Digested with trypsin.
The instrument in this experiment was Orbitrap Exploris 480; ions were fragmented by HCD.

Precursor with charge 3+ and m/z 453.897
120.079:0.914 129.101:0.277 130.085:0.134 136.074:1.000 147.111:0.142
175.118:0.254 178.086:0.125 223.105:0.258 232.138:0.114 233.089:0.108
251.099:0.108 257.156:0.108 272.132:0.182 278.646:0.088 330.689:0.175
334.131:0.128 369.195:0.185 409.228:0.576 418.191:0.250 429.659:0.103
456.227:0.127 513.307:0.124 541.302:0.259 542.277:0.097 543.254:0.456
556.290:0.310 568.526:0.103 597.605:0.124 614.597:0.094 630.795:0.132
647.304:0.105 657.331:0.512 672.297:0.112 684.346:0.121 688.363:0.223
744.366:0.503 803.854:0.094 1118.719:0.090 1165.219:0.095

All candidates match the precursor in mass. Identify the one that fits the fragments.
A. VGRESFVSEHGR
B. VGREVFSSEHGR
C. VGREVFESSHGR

Best fit: C
Matched b and y ions by option: 4 for A, 5 for B and 8 for C.

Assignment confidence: 0.99
Matched peaks: 120.079 is imm F | 129.101 is a2 | 175.118 is y1 | 232.138 is y2 | 272.132 is y5++ | 369.195 is y3 | 456.227 is y4 | 513.307 is a5 | 541.302 is b5 | 543.254 is y5 | 630.795 is y11++ | 672.297 is y6 | 688.363 is b6